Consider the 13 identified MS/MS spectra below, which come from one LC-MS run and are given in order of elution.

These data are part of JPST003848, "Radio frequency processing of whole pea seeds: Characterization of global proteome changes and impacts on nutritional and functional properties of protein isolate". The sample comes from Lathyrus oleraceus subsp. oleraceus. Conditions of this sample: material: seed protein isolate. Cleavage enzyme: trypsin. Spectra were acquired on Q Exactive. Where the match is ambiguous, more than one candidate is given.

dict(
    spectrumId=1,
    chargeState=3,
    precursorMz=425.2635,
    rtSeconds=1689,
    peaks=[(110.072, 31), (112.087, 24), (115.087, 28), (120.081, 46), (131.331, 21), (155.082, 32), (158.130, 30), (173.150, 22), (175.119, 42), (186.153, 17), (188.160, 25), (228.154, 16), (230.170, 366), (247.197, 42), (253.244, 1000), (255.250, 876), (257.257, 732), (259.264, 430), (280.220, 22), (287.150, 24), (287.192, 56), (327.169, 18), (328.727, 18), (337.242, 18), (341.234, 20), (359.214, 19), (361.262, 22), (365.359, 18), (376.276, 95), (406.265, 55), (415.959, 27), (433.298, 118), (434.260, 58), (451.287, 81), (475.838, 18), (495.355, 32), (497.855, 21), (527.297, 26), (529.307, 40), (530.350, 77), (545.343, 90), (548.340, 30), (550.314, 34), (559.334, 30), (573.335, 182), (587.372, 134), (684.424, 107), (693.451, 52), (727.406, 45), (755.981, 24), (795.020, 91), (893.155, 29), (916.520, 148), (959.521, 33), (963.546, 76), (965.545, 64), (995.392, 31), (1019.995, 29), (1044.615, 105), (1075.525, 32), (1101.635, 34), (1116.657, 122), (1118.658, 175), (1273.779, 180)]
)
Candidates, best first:
1. [TMT6plex]-GFRPGPGK[TMT6plex]: good
Cleavages seen: 7 of 7
Species: Pisum sativum
Matched peaks: 112.087 -> imm. R-NH3; 120.081 -> imm. F; 230.170 -> intact tag; 287.192 -> b1+; 376.276 -> y1+; 406.265 -> a2+; 433.298 -> y2+; 434.260 -> b2+; 530.350 -> y3+; 573.335 -> b3-NH3+; 587.372 -> y4+; 684.424 -> y5+; 727.406 -> b5-NH3+; 1273.779 -> precursor+

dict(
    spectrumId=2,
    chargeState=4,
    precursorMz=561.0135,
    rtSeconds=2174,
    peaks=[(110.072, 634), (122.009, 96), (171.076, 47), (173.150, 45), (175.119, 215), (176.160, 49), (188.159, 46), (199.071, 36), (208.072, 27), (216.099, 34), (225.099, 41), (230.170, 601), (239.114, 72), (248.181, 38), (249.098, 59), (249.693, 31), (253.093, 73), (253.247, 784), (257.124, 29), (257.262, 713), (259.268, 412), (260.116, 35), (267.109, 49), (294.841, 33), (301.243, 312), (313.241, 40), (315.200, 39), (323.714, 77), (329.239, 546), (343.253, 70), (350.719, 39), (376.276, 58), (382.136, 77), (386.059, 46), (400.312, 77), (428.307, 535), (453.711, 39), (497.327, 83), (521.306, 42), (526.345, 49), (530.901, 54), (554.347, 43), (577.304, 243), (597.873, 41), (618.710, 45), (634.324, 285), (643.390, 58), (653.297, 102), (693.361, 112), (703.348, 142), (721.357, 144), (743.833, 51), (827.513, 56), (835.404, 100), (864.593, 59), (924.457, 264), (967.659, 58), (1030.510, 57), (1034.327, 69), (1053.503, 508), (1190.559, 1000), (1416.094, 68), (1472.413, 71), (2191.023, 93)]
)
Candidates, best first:
1. [+229.1629]-VVC[+45.9877]GSNTDHEC[+45.9877]ENK[+229.1629]R: good
Species: Pisum sativum
Matched peaks: 110.072 -> imm. H; 175.119 -> y1+; 216.099 -> internal-NT; 225.099 -> internal-DH-CO; 230.170 -> intact tag; 239.114 -> internal-HE-CO; 249.098 -> internal-HE-H2O; 253.093 -> internal-DH; 267.109 -> internal-HE; 301.243 -> a1+; 315.200 -> y3-NH3++; 323.714 -> y3++; 329.239 -> b1+; 382.136 -> internal-DHE; 400.312 -> a2+; 428.307 -> b2+; 577.304 -> b3+; 634.324 -> b4+; 653.297 -> y8++; 693.361 -> a5+; 703.348 -> b5-H2O+; 721.357 -> b5+; 835.404 -> b6+; 924.457 -> y5+; 1053.503 -> y6+; 1190.559 -> y7+

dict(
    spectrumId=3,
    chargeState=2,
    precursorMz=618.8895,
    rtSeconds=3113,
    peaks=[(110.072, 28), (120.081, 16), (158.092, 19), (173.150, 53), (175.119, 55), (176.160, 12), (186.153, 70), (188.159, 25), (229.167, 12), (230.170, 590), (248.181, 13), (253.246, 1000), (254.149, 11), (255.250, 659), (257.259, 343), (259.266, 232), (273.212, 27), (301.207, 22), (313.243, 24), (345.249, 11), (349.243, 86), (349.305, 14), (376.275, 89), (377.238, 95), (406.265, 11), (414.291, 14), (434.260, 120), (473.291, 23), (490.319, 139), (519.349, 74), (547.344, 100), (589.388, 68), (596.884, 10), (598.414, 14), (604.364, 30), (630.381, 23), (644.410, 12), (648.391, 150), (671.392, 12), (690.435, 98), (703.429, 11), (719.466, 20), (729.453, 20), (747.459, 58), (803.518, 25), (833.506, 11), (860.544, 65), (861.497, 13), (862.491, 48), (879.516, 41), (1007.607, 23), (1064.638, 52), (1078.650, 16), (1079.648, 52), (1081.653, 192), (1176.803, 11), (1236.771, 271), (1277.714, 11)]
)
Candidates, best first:
1. [TMT6plex]-FGLTVNK[TMT6plex]: firm
Cleavages seen: 6 of 6
Species: Pisum sativum
Matched peaks: 120.081 -> imm. F; 230.170 -> intact tag; 349.243 -> a1+; 376.275 -> y1+; 377.238 -> b1+; 406.265 -> a2+; 434.260 -> b2+; 473.291 -> y2-NH3+; 490.319 -> y2+; 519.349 -> a3+; 547.344 -> b3+; 589.388 -> y3+; 630.381 -> b4-H2O+; 648.391 -> b4+; 690.435 -> y4+; 719.466 -> a5+; 729.453 -> b5-H2O+; 747.459 -> b5+; 803.518 -> y5+; 833.506 -> a6+; 860.544 -> y6+; 861.497 -> b6+; 1236.771 -> precursor+

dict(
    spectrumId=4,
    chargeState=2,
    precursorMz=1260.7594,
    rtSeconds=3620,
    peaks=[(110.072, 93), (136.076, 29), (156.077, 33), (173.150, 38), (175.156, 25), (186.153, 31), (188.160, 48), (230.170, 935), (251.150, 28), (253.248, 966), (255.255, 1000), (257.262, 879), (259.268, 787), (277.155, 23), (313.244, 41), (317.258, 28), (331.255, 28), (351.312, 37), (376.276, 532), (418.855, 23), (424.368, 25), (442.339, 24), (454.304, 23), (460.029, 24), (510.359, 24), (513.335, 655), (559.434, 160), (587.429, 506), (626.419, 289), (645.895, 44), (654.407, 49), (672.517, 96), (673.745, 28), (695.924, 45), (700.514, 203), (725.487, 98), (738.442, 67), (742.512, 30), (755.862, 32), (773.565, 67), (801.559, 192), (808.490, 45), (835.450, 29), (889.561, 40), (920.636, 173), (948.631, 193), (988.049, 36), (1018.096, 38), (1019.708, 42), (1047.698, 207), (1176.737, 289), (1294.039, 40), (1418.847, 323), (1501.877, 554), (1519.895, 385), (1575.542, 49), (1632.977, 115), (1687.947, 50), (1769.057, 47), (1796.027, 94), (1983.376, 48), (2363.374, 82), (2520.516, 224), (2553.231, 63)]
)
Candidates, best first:
1. [TMT6plex]-K[TMT6plex]LTFVEGGQTLYVLHK[TMT6plex]: firm
Cleavages seen: 14 of 15
Matched peaks: 110.072 -> imm. H; 136.076 -> imm. Y; 230.170 -> intact tag; 251.150 -> internal-LH; 277.155 -> internal-LY; 376.276 -> y1+; 513.335 -> y2+; 559.434 -> a1+; 587.429 -> b1+; 626.419 -> y3+; 645.895 -> b8++; 672.517 -> a2+; 700.514 -> b2+; 725.487 -> y4+; 773.565 -> a3+; 801.559 -> b3+; 920.636 -> a4+; 948.631 -> b4+; 1019.708 -> a5+; 1047.698 -> b5+; 1176.737 -> b6+; 1418.847 -> b9+; 1501.877 -> b10-H2O+; 1519.895 -> b10+; 1632.977 -> b11+; 1796.027 -> b12+; 2520.516 -> precursor+

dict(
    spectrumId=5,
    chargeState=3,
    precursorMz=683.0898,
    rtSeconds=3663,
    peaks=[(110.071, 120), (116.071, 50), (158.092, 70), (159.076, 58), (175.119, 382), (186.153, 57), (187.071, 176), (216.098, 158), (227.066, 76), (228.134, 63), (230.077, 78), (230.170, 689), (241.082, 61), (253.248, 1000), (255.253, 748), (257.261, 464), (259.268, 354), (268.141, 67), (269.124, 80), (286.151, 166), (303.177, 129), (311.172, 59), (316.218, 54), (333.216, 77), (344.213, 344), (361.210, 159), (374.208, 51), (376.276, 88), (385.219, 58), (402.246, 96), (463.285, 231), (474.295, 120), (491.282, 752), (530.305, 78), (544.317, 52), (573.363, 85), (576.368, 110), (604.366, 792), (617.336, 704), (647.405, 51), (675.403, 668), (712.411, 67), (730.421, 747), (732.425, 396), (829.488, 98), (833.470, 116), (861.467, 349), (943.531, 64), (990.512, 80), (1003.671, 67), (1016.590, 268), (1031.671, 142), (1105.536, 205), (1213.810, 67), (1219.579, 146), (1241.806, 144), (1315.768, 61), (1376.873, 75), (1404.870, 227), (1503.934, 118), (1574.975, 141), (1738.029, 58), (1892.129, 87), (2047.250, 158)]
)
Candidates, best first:
1. [TMT6plex]-MIVTK[TMT6plex]PLYVAVAQR: firm
Cleavages seen: 10 of 13
Species: Pisum sativum
Matched peaks: 158.092 -> y1-NH3+; 175.119 -> y1+; 230.170 -> intact tag; 286.151 -> y2-NH3+; 303.177 -> y2+; 333.216 -> a1+; 361.210 -> b1+; 474.295 -> b2+; 544.317 -> y5+; 573.363 -> b3+; 1003.671 -> a5+; 1016.590 -> y9+; 1031.671 -> b5+; 1213.810 -> a7+; 1241.806 -> b7+; 1376.873 -> a8+; 1404.870 -> b8+; 1503.934 -> b9+; 1574.975 -> b10+; 2047.250 -> precursor+

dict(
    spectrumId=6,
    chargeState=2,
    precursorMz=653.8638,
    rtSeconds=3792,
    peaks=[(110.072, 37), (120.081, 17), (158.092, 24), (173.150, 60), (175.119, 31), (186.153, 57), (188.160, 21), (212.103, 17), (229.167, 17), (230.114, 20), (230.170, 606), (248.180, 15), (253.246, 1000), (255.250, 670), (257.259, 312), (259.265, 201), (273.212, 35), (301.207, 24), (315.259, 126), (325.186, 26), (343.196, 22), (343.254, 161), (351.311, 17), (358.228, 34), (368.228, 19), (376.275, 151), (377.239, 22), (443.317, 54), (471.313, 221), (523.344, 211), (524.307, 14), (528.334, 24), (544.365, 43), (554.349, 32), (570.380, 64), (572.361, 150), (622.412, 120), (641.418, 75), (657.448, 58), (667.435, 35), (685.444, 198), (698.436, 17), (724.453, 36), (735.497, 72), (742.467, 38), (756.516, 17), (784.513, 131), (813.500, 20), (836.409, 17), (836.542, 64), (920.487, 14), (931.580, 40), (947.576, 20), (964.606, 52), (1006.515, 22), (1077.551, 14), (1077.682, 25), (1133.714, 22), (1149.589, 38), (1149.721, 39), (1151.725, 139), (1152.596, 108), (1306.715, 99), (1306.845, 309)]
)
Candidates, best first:
1. [+229.1629]-AGLVATALGC[+45.9877]R: good
Species: Pisum sativum
Matched peaks: 158.092 -> y1-NH3+; 175.119 -> y1+; 230.170 -> intact tag; 273.212 -> a1+; 301.207 -> b1+; 358.228 -> b2+; 443.317 -> a3+; 471.313 -> b3+; 570.380 -> b4+; 641.418 -> b5+; 724.453 -> b6-H2O+; 742.467 -> b6+; 813.500 -> b7+; 836.409 -> y8+; 1006.515 -> y10+; 1306.715 -> precursor+
Another precursor seems to contribute: [TMT6plex]-LQTLVFK[TMT6plex] [z=2] - 376.275 -> y1+; 523.344 -> y2+; 572.361 -> b3+; 622.412 -> y3+; 685.444 -> b4+; 735.497 -> y4+; 784.513 -> b5+; 836.542 -> y5+; 931.580 -> b6+; 964.606 -> y6+

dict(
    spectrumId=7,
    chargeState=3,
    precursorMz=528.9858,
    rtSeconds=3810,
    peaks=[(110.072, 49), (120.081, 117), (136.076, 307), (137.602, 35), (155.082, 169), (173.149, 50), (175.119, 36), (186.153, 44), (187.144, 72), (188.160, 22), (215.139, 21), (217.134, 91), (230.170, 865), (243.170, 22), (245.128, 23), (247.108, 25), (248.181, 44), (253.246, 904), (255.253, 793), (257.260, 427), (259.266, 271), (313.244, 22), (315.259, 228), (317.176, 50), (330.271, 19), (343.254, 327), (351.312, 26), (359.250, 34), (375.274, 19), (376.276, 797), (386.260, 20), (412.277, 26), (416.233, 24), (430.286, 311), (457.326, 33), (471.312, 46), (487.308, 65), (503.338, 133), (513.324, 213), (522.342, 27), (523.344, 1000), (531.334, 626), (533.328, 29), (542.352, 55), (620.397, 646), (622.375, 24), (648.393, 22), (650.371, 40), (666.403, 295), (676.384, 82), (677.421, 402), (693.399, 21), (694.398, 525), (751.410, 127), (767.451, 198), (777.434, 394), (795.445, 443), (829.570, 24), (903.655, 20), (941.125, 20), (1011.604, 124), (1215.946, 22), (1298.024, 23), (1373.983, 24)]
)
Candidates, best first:
1. [TMT6plex]-ISTYTIGPFK[TMT6plex]: firm
Cleavages seen: 9 of 9
Matched peaks: 120.081 -> imm. F; 136.076 -> imm. Y; 155.082 -> internal-GP; 187.144 -> internal-TI-CO; 215.139 -> internal-TI; 217.134 -> internal-PF-CO; 230.170 -> intact tag; 245.128 -> internal-PF; 315.259 -> a1+; 343.254 -> b1+; 359.250 -> y1-NH3+; 376.276 -> y1+; 412.277 -> b2-H2O+; 430.286 -> b2+; 503.338 -> a3+; 513.324 -> b3-H2O+; 523.344 -> y2+; 531.334 -> b3+; 620.397 -> y3+; 666.403 -> a4+; 676.384 -> b4-H2O+; 677.421 -> y4+; 694.398 -> b4+; 767.451 -> a5+; 777.434 -> b5-H2O+; 795.445 -> b5+

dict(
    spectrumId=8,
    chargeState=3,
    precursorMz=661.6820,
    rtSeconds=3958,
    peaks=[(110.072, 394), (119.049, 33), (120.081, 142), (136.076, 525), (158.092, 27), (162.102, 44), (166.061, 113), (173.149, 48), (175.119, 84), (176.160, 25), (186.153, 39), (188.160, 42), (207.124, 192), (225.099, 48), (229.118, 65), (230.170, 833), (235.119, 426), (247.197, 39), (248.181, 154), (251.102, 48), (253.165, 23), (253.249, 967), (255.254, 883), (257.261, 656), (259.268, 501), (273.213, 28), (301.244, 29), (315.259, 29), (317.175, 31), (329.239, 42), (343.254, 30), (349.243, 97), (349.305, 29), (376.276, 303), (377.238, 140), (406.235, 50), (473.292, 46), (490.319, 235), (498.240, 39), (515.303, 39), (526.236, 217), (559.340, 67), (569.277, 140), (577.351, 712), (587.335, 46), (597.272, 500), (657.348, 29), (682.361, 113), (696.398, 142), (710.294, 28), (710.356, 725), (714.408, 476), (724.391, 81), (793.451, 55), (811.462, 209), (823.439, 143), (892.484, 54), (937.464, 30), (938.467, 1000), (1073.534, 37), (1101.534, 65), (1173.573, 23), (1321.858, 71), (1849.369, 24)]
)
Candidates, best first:
1. [+229.1629]-FC[+45.9877]ALIDYAPHSNK[+229.1629]: good
Matched peaks: 110.072 -> imm. H; 120.081 -> imm. F; 136.076 -> imm. Y; 207.124 -> internal-PH-CO; 225.099 -> internal-HS; 229.118 -> internal-ID; 230.170 -> intact tag; 235.119 -> internal-PH; 349.243 -> a1+; 376.276 -> y1+; 377.238 -> b1+; 406.235 -> y5++; 473.292 -> y2-NH3+; 490.319 -> y2+; 498.240 -> a2+; 526.236 -> b2+; 559.340 -> y3-H2O+; 569.277 -> a3+; 577.351 -> y3+; 597.272 -> b3+; 682.361 -> a4+; 696.398 -> y4-H2O+; 710.356 -> b4+; 714.408 -> y4+; 793.451 -> y5-H2O+; 811.462 -> y5+; 823.439 -> b5+; 938.467 -> b6+; 1073.534 -> a7+; 1101.534 -> b7+

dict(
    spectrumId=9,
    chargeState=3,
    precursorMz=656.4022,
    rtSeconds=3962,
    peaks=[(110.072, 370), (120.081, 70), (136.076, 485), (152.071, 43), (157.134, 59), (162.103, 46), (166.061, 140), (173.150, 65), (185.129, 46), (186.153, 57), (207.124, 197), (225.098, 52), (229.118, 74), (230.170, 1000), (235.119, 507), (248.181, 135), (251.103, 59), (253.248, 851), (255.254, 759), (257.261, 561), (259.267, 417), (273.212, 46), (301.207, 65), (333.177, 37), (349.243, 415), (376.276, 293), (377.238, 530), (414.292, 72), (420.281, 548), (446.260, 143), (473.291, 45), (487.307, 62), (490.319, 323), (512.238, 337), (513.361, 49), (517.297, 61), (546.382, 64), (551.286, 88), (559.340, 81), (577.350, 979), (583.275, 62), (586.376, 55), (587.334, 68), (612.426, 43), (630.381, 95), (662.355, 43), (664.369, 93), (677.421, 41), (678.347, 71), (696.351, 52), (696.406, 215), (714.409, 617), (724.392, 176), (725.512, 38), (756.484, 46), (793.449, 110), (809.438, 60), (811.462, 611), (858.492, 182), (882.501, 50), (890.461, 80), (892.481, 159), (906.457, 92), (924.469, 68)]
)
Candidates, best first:
1. [TMT6plex]-SLGVIGLGGLGHMAVK[TMT6plex]: good
Cleavages seen: 6 of 15
Species: Pisum sativum
Matched peaks: 110.072 -> imm. H; 230.170 -> intact tag; 376.276 -> y1+; 487.307 -> b3+; 546.382 -> y3+; 586.376 -> b4+; 677.421 -> y4+; 756.484 -> b6+

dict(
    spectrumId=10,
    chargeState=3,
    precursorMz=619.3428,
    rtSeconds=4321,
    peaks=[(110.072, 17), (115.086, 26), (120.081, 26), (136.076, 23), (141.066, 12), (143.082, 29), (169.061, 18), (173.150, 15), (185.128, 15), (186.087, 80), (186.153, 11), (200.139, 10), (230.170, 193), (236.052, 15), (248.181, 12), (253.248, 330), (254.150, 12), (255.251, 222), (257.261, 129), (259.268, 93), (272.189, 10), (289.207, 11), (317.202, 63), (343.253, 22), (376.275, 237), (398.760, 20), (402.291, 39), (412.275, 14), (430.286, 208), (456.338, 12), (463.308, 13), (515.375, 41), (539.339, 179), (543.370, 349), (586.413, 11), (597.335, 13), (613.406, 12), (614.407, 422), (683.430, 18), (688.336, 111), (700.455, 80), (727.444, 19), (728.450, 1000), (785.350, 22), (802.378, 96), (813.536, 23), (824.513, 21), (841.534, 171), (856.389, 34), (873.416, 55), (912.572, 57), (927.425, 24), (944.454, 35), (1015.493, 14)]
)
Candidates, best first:
1. [+229.1629]-SLIANLAAANC[+45.9877]YK[+229.1629]: good
Species: Pisum sativum
Matched peaks: 115.086 -> internal-AA-CO; 136.076 -> imm. Y; 143.082 -> internal-AA; 185.128 -> internal-IA; 186.087 -> internal-AN; 230.170 -> intact tag; 289.207 -> a1+; 317.202 -> b1+; 376.275 -> y1+; 402.291 -> a2+; 412.275 -> b2-H2O+; 430.286 -> b2+; 515.375 -> a3+; 539.339 -> y2+; 543.370 -> b3+; 586.413 -> a4+; 614.407 -> b4+; 688.336 -> y3+; 700.455 -> a5+; 728.450 -> b5+; 785.350 -> y4-NH3+; 802.378 -> y4+; 813.536 -> a6+; 824.513 -> b6-NH3+; 841.534 -> b6+; 856.389 -> y5-NH3+; 873.416 -> y5+; 912.572 -> b7+; 927.425 -> y6-NH3+; 944.454 -> y6+; 1015.493 -> y7+

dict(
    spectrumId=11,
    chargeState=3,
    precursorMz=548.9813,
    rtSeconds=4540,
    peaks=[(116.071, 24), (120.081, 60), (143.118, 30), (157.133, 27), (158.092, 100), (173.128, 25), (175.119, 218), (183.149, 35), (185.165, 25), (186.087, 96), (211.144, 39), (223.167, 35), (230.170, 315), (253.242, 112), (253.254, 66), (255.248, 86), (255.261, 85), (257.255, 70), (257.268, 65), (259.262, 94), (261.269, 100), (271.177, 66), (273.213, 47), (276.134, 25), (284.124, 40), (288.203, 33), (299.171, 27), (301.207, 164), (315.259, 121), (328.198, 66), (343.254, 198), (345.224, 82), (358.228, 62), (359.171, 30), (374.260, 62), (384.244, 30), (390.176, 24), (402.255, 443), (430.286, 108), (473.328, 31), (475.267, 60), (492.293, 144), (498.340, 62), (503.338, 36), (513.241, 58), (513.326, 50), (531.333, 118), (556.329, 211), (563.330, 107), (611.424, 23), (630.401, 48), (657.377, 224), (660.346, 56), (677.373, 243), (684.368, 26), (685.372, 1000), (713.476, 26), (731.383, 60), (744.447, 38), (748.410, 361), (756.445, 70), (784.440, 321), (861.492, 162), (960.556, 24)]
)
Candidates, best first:
1. [TMT6plex]-ATPGEVLANAFGLR: firm
Cleavages seen: 12 of 13
Matched peaks: 120.081 -> imm. F; 158.092 -> y1-NH3+; 175.119 -> y1+; 186.087 -> internal-AN; 230.170 -> intact tag; 271.177 -> y2-NH3+; 273.213 -> a1+; 276.134 -> internal-AFG; 284.124 -> internal-PGE; 288.203 -> y2+; 299.171 -> internal-LAN; 301.207 -> b1+; 328.198 -> y3-NH3+; 345.224 -> y3+; 374.260 -> a2+; 384.244 -> b2-H2O+; 390.176 -> internal-NAFG; 402.255 -> b2+; 475.267 -> y4-NH3+; 492.293 -> y4+; 556.329 -> b4+; 563.330 -> y5+; 657.377 -> a5+; 660.346 -> y6-NH3+; 677.373 -> y6+; 685.372 -> b5+; 731.383 -> y7-NH3+; 748.410 -> y7+; 756.445 -> a6+; 784.440 -> b6+; 861.492 -> y8+; 960.556 -> y9+

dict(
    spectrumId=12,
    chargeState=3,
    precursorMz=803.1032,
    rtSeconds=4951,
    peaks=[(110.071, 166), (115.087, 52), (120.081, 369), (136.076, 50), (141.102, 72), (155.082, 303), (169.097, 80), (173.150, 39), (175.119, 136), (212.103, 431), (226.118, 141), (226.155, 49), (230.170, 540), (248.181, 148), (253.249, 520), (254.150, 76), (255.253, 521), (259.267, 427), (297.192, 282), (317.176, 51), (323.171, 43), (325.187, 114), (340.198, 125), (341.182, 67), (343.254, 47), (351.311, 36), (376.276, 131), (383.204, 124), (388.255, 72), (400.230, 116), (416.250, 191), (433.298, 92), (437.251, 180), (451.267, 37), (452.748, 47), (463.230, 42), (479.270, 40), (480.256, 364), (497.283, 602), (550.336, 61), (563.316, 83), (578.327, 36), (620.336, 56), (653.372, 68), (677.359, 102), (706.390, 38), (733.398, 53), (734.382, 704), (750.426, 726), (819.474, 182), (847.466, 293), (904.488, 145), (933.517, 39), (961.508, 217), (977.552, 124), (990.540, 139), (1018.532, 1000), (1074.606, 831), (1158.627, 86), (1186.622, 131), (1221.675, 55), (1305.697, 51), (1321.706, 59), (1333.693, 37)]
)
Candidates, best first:
1. [TMT6plex]-WFGGGIGGGPAFPGGLPGVPPGAR: firm
Cleavages seen: 17 of 23
Species: Pisum sativum
Matched peaks: 120.081 -> imm. F; 141.102 -> internal-PA-CO; 155.082 -> internal-GP; 169.097 -> internal-PA; 175.119 -> y1+; 212.103 -> internal-GGP; 226.118 -> internal-GPA; 230.170 -> intact tag; 254.150 -> internal-PGV; 323.171 -> internal-PPGA; 325.187 -> internal-PGGL; 383.204 -> y4-NH3+; 388.255 -> a1+; 400.230 -> y4+; 416.250 -> b1+; 480.256 -> y5-NH3+; 497.283 -> y5+; 563.316 -> b2+; 620.336 -> b3+; 653.372 -> y7+; 677.359 -> b4+; 706.390 -> a5+; 733.398 -> y8-NH3+; 734.382 -> b5+; 750.426 -> y8+; 819.474 -> a6+; 847.466 -> b6+; 904.488 -> b7+; 933.517 -> a8+; 961.508 -> b8+; 977.552 -> y11+; 990.540 -> a9+; 1018.532 -> b9+; 1074.606 -> y12+; 1158.627 -> a11+; 1186.622 -> b11+; 1221.675 -> y13+; 1305.697 -> a12+; 1333.693 -> b12+

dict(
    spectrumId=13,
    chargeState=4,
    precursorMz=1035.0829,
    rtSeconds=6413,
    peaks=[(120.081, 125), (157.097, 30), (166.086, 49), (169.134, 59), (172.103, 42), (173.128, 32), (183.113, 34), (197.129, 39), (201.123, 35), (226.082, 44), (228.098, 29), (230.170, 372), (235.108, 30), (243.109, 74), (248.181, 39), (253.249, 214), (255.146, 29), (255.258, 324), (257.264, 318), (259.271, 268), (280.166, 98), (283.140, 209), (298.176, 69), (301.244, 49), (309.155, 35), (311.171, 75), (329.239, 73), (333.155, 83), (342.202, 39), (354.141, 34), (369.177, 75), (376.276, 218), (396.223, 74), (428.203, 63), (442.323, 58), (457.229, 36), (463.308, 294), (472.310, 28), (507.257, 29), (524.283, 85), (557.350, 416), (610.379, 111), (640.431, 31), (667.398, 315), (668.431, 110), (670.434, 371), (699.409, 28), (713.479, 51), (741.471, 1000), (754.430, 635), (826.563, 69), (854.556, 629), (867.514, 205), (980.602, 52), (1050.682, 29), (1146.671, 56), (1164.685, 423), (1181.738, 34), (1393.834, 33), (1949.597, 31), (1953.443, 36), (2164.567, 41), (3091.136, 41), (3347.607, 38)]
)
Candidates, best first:
1. [TMT6plex]-VLDLAIPVNRPGQIQSFLLPGNQNQQSILSGFSK[TMT6plex]: good
Cleavages seen: 14 of 33
Species: Pisum sativum
Matched peaks: 120.081 -> imm. F; 169.134 -> internal-PV-CO; 173.128 -> internal-SI-CO; 183.113 -> internal-SI-H2O; 197.129 -> internal-PV; 201.123 -> internal-SI; 230.170 -> intact tag; 235.108 -> internal-SF; 243.109 -> internal-NQ; 283.140 -> internal-PGQ; 301.244 -> a1+; 311.171 -> internal-PVN; 329.239 -> b1+; 342.202 -> internal-LDL; 376.276 -> y1+; 396.223 -> internal-PGQI; 442.323 -> b2+; 463.308 -> y2+; 524.283 -> internal-PGQIQ; 557.350 -> b3+; 610.379 -> y3+; 667.398 -> y4+; 670.434 -> b4+; 713.479 -> a5+; 741.471 -> b5+; 754.430 -> y5+; 826.563 -> a6+; 854.556 -> b6+; 867.514 -> y6+; 980.602 -> y7+; 1050.682 -> b8+